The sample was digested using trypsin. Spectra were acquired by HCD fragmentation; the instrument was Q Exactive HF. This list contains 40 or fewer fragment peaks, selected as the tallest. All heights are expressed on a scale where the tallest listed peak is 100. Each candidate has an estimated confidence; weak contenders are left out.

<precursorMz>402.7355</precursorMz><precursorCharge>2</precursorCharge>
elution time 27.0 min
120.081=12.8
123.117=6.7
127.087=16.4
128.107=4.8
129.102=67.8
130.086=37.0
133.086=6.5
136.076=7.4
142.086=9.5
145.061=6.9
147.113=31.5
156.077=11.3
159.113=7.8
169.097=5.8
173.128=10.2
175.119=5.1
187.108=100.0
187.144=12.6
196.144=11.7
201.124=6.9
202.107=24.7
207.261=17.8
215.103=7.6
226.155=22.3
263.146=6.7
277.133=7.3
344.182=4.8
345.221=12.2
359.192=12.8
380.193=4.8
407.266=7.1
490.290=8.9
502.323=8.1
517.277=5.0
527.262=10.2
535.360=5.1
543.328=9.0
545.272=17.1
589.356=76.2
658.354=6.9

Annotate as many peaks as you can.
147.113 = y1 +K, 407.266 = y3 +FL, 535.360 = y4 +K, 345.221 = y6++ +GP, 545.272 = b5, 658.354 = b6 +L, 129.102 = y1-H2O, 130.086 = y1-NH3, 380.193 = b4-H2O, 527.262 = b5-H2O, 145.061 = a2, 517.277 = a5, 120.081 = Imm-F

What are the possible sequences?
DGPKFLK (99%)

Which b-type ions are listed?
b5 and b6.

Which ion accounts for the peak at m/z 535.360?
The ion y4 gives the peak at m/z 535.360; it corresponds to the last 4 residues (KFLK), charge 1+.